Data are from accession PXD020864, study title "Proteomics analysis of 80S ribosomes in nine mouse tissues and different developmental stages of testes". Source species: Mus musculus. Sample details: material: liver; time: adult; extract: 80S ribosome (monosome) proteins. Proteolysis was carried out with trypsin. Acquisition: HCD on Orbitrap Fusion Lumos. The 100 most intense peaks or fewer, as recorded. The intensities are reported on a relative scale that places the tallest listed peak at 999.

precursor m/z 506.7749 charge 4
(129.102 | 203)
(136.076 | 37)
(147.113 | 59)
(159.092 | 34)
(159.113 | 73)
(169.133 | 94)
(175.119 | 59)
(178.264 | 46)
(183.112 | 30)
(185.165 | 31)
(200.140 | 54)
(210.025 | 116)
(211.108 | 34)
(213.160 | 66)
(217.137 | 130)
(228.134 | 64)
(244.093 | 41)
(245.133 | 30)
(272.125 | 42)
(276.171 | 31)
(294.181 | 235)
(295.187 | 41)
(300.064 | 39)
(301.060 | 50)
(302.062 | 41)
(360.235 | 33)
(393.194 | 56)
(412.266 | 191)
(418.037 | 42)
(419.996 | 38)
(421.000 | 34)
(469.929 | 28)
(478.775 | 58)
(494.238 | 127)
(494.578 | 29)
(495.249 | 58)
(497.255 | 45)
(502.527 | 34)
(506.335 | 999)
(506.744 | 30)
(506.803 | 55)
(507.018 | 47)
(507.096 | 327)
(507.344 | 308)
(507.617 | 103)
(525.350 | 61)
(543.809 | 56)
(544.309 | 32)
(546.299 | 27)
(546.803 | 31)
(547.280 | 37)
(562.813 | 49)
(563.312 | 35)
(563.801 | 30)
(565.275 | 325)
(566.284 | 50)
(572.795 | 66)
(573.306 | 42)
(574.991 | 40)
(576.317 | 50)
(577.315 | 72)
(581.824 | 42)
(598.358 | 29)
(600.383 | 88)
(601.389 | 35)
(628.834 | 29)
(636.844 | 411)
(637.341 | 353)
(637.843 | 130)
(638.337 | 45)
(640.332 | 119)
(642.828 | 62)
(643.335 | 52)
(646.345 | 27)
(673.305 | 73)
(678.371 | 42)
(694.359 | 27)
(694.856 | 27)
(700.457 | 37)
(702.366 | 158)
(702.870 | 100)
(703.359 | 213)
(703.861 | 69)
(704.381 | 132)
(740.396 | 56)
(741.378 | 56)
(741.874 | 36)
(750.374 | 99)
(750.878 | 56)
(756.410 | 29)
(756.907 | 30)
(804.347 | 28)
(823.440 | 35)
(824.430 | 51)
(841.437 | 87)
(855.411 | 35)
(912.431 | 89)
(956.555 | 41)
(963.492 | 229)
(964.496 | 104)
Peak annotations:
| m/z | ion |
|---|---|
| 412.27 | b4 |
| 750.37 | y15(2+) |
| 642.83 | y12(2+) |
| 525.35 | b5 |
| 175.12 | y1 |
| 750.88 | y15(2+) iso1 |
| 643.34 | y12(2+) iso1 |
| 562.81 | y11(2+) |
| 563.31 | y11(2+) iso1 |
| 360.24 | y3 |
Proposed sequence: RALALGGTC[Carbamidomethyl]TGEHGIGLGKR (prob. 90%)
Modified residues: carbamidomethylation on C9
Monoisotopic mass: 2023.0745 Da
Error: -2.0 ppm
Matched intensity: 8%
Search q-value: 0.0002
From protein: Probable D-lactate dehydrogenase, mitochondrial (Ldhd, Q7TNG8)
Location: 431-450
Protein's organism: Mus musculus
Precursor neutral mass: 2023.070 Da
Order taken from the database: R1-A4, G6-T8, T10-L17, G18-K19
Looks chimeric with: LNEAKPSTIATSMR (3+, m/z 506.94): b2 228.13, y3 393.19, y4 494.24, y5 565.28, b7 740.40, b8 841.44, y9 963.49